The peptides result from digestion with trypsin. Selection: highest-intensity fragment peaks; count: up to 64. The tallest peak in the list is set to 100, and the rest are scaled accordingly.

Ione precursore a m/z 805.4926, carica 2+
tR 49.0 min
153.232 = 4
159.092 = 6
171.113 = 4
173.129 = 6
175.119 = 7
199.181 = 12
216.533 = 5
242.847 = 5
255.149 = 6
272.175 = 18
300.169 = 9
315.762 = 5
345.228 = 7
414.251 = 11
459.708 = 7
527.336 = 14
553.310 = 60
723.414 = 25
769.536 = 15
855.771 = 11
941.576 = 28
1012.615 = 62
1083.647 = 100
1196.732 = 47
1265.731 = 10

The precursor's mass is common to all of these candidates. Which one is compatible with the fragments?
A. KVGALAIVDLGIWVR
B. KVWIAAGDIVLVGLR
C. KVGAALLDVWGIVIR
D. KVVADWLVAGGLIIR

The answer is KVWIAAGDIVLVGLR, option B.

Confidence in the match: firm, 99%
What each peak is: 159.092 -> immonium W, 171.113 -> internal GL, 175.119 -> y1+, 272.175 -> internal WI-CO, 300.169 -> internal WI, 345.228 -> y3+, 414.251 -> b3+, 527.336 -> b4+, 769.536 -> y7+, 941.576 -> y9+, 1012.615 -> y10+, 1083.647 -> y11+, 1196.732 -> y12+